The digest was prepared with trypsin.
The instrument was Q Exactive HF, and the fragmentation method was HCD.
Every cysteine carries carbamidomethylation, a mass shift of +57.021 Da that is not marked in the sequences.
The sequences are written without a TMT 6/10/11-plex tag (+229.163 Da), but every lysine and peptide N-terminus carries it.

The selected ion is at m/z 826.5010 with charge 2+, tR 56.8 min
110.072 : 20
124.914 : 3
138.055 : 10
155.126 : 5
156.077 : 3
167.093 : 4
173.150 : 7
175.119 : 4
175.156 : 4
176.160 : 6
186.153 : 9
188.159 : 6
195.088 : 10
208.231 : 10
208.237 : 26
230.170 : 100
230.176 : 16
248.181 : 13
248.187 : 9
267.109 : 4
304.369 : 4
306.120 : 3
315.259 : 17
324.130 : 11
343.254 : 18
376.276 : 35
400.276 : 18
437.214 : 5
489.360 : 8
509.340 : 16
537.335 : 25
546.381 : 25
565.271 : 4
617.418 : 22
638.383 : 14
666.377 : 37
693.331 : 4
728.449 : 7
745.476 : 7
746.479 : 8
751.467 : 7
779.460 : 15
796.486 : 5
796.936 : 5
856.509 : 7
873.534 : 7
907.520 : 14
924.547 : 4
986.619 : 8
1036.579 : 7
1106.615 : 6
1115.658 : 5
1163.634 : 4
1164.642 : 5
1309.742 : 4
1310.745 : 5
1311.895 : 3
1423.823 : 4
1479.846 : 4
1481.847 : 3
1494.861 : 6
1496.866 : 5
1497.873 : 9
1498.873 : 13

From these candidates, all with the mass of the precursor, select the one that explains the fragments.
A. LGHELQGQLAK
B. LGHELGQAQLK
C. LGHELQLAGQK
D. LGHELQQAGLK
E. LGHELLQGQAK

It is D, LGHELQQAGLK.

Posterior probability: 99%
Peak labels:
230.170,cleaved tag
666.377,b4
376.276,y1
546.381,y3
537.335,b3
617.418,y4
110.072,imm. H
400.276,b2
343.254,b1
315.259,a1
509.340,a3
779.460,b5
638.383,a4
907.520,b6
324.130,GHE internal
195.088,GH internal
489.360,y2
986.619,y7
745.476,y5
873.534,y6
728.449,y5-NH3
856.509,y6-NH3
751.467,a5
1106.615,b8
1115.658,y8
437.214,GHEL internal
1310.745,y10 isotope
1164.642,b9 isotope
1163.634,b9
1309.742,y10
167.093,GH-CO internal
267.109,HE internal
306.120,GHE-H2O internal